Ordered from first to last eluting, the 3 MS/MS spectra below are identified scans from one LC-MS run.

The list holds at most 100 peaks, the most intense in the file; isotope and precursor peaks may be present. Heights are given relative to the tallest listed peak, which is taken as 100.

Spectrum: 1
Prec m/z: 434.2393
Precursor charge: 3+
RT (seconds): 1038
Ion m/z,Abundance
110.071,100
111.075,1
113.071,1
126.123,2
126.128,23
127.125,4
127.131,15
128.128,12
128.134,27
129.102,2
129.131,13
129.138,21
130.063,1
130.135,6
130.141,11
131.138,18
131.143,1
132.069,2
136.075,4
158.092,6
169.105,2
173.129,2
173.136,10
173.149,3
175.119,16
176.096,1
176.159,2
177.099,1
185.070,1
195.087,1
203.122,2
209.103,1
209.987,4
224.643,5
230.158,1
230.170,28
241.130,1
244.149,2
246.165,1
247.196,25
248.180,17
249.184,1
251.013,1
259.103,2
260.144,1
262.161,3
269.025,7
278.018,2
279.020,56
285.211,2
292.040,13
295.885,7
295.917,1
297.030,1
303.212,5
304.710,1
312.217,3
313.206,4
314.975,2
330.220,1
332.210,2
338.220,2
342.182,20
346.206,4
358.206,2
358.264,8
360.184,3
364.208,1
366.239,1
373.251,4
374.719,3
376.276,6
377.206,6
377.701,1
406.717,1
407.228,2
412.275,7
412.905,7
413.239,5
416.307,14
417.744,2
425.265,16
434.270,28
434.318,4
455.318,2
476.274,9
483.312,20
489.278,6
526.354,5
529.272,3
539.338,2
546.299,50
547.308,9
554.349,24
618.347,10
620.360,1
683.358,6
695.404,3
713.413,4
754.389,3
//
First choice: [+229.1629]-M[+15.9949]VAAHGNSLR - firm
Modified residues: a TMT 6/10/11-plex tag on the N-terminus and oxidation on M1; Organism: Plasmodium falciparum; Specificity: one end was not made by the enzyme; Stretches of unproven order: N7-L9
Matched peaks: H immonium (110.071) | H immonium M+1 (111.075) | tag reporter (126.123) | tag reporter (126.128) | tag reporter (127.125) | tag reporter (127.131) | tag reporter (128.128) | tag reporter (128.134) | tag reporter (129.131) | tag reporter (129.138) | tag reporter (130.135) | tag reporter (130.141) | tag reporter (131.138) | tag reporter (131.143) | y(1)-NH3 (158.092) | y(1) (175.119) | intact tag (230.170) | GNS internal (259.103) | y(6)^2 (342.182) | y(3)-NH3 (358.206) | b(1) (377.206) | y(7)^2 (377.701) | b(6)^2 (406.717) | b(2)-CH4SO (412.275) | p-CH4SO^3 (412.905) | p-CH4SO^3 M+1 (413.239) | b(2) (476.274) | b(3)-CH4SO (483.312) | y(4) (489.278) | y(5)-NH3 (529.272) | y(5) (546.299) | b(4)-CH4SO (554.349) | b(4) (618.347) | y(6) (683.358) | y(7) (754.389)

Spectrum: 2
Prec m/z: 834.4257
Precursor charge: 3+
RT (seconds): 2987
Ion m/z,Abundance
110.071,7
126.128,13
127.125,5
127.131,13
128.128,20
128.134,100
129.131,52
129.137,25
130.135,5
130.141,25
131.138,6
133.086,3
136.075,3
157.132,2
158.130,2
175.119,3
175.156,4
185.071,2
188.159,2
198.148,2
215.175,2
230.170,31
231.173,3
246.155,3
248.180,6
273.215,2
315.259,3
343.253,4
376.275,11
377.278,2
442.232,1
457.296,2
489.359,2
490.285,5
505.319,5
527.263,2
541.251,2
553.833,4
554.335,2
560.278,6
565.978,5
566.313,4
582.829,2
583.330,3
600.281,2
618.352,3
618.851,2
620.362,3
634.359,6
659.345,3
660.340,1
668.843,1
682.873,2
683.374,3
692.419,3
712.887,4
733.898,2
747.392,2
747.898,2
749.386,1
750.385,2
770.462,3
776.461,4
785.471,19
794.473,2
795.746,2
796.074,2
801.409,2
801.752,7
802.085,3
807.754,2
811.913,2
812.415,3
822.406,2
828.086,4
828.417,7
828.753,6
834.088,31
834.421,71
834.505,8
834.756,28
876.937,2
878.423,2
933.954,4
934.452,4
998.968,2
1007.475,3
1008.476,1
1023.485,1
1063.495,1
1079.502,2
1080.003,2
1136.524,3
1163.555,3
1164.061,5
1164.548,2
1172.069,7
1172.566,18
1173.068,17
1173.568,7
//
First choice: [+229.1629]-INYK[+229.1629]EEEEEEDEEK[+229.1629] via the M+1 peak - firm
Modified residues: a TMT 6/10/11-plex tag on the N-terminus, a TMT 6/10/11-plex tag on K4 and a TMT 6/10/11-plex tag on K14; Organism: Plasmodium falciparum; Stretches of unproven order: K4-E5
Matched peaks: tag reporter (126.128) | tag reporter (127.125) | tag reporter (127.131) | tag reporter (128.128) | tag reporter (128.134) | tag reporter (129.131) | tag reporter (129.137) | tag reporter (130.135) | tag reporter (130.141) | tag reporter (131.138) | Y immonium (136.075) | intact tag (230.170) | intact tag M+1 (231.173) | a(1) (315.259) | b(1) (343.253) | y(1) (376.275) | y(1) M+1 (377.278) | b(2) (457.296) | y(2) (505.319) | b(5)^2 (553.833) | b(5)^2 M+1 (554.335) | b(6)^2 (618.352) | b(6)^2 M+1 (618.851) | b(3) (620.362) | y(3) (634.359) | b(7)^2 (682.873) | b(7)^2 M+1 (683.374) | b(8)^2 (747.392) | b(8)^2 M+1 (747.898) | y(4) (749.386) | y(4) M+1 (750.385) | b(9)^2 (811.913) | b(9)^2 M+1 (812.415) | p-H2O^3 (828.086) | p-NH3^3 (828.417) | p-NH3^3 M+1 (828.753) | p^3 (834.088) | p^3 M+1 (834.421) | p^3 M+2 (834.756) | y(5) (878.423) | b(11)^2 (933.954) | b(11)^2 M+1 (934.452) | y(6) (1007.475) | y(6) M+1 (1008.476) | y(13)^2 (1079.502) | y(13)^2 M+1 (1080.003) | y(7) (1136.524)

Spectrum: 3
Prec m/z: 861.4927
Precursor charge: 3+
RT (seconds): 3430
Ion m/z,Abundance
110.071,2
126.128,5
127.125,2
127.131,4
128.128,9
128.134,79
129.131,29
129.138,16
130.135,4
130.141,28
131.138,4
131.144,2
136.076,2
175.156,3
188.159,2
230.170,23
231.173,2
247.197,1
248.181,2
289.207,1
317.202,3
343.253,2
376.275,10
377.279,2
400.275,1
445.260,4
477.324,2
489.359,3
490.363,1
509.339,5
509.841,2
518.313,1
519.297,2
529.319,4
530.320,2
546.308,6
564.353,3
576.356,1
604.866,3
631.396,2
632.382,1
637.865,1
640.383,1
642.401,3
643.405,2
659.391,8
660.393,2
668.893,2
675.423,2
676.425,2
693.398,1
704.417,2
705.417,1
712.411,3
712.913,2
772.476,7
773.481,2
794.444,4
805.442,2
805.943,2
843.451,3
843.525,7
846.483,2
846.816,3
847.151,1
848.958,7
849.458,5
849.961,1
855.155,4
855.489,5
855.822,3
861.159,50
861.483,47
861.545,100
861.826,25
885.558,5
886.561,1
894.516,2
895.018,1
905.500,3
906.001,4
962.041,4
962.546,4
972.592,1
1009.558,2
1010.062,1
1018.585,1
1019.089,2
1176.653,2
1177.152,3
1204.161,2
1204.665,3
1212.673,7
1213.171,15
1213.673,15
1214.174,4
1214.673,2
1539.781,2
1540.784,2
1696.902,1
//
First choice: [+229.1629]-SQTILISGESGAGK[+229.1629]TESTK[+229.1629] via the M+1 peak - firm
Modified residues: a TMT 6/10/11-plex tag on the N-terminus, a TMT 6/10/11-plex tag on K14 and a TMT 6/10/11-plex tag on K19; Organism: Plasmodium falciparum; Stretches of unproven order: G8-E9
Matched peaks: tag reporter (126.128) | tag reporter (127.125) | tag reporter (127.131) | tag reporter (128.128) | tag reporter (128.134) | tag reporter (129.131) | tag reporter (129.138) | tag reporter (130.135) | tag reporter (130.141) | tag reporter (131.138) | tag reporter (131.144) | intact tag (230.170) | intact tag M+1 (231.173) | a(1) (289.207) | b(1) (317.202) | y(1) (376.275) | y(1) M+1 (377.279) | b(2) (445.260) | y(2) (477.324) | a(3) (518.313) | b(3) (546.308) | y(3) (564.353) | y(6)^2 (576.356) | y(7)^2 (604.866) | a(4) (631.396) | y(8)^2 (640.383) | b(4) (659.391) | b(4) M+1 (660.393) | y(9)^2 (668.893) | y(4) (693.398) | y(10)^2 (712.411) | y(10)^2 M+1 (712.913) | b(5) (772.476) | b(5) M+1 (773.481) | y(5) (794.444) | y(12)^2 (805.442) | y(12)^2 M+1 (805.943) | y(13)^2 (848.958) | y(13)^2 M+1 (849.458) | y(13)^2 M+2 (849.961) | p-H2O^3 (855.155) | p-H2O^3 M+1 (855.489) | p-H2O^3 M+2 (855.822) | p^3 (861.159) | b(6) (885.558) | b(6) M+1 (886.561) | b(14)^2 (894.516) | b(14)^2 M+1 (895.018) | y(14)^2 (905.500) | y(14)^2 M+1 (906.001) | y(15)^2 (962.041) | y(15)^2 M+1 (962.546) | b(7) (972.592) | b(16)^2 (1009.558) | b(16)^2 M+1 (1010.062) | y(16)^2 (1018.585) | y(16)^2 M+1 (1019.089) | y(13) (1696.902)

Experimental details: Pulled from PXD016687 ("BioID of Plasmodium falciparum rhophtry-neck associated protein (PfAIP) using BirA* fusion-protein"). The sample material stems from Plasmodium falciparum. The study characterises the rhoptry protein ARO and its interacting protein AIP in Plasmodium falciparum and their role in red blood cell invasion. Proximity biotinylation (DiQ-BioID) was used: parasites expressing PfAIP-2xFKBP-GFP and a mCherry-FRB-BirA* ligase were split into rapalog-treated and untreated cultures, biotinylated proteins were enriched and compared by TMT labelling. Schizont-stage infected erythrocytes purified, lysed; streptavidin pull-down of biotinylated proteins, on-bead trypsin digestion, TMT6plex labelling and pooling; nanoLC C18 (HSS T3), Q Exactive Plus, positive DDA. The sample: material: schizont-infected erythrocytes; genotype: PfAIP-2xFKBP-GFP with mCherry-FRB-BirA* ligase; extract: streptavidin enrichment of biotinylated proteins; method: TMT labelling, nanoLC-MS/MS Q Exactive Plus, positive DDA; mixed samples: rapalog-treated and untreated. Protein cleavage by trypsin.